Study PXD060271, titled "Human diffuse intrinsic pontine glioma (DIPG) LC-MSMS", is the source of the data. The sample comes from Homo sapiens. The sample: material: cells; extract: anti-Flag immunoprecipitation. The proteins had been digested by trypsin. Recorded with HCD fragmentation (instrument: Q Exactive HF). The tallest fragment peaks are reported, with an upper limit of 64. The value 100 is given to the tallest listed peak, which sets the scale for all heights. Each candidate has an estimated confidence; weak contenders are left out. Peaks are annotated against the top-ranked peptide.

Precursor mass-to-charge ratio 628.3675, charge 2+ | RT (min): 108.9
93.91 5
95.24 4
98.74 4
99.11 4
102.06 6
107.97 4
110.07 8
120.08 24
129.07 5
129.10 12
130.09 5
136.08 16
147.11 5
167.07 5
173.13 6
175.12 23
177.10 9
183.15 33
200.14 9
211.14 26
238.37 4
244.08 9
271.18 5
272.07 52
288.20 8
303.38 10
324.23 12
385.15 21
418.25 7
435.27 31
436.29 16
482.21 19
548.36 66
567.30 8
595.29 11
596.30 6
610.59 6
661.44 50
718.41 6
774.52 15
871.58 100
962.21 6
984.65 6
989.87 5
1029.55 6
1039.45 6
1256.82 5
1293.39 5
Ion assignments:
y_1 +R: 175.12
y_2 +L: 288.20
y_3 +F: 435.27
y_4 +I: 548.36
y_5 +I: 661.44
y_6 +L: 774.52
y_7 +P: 871.58
y_7++: 436.29
y_8 +L: 984.65
b_2 +[-18.0106]-EC[+57.0215]: 272.07
b_3 +L: 385.15
b_4 +P: 482.21
b_5 +L: 595.29
y_2-NH3: 271.18
y_3-NH3: 418.25
a_2: 244.08
a_5: 567.30
int LP-CO: 183.15
int LP: 211.14
int LPL: 324.23
imm(E): 102.06
imm(F): 120.08
Peptide: [-18.0106]-EC[+57.0215]LPLIIFLR [90%]
Mods: cyclisation to pyroglutamate on the N-terminus and carbamidomethylation on C2; Theoretical neutral mass: 1254.7159 Da; Cleavages seen: 8 of 9; Taxon: Homo sapiens; Measured neutral mass: 1254.720 Da; Residues the ladder does not order: E1-C2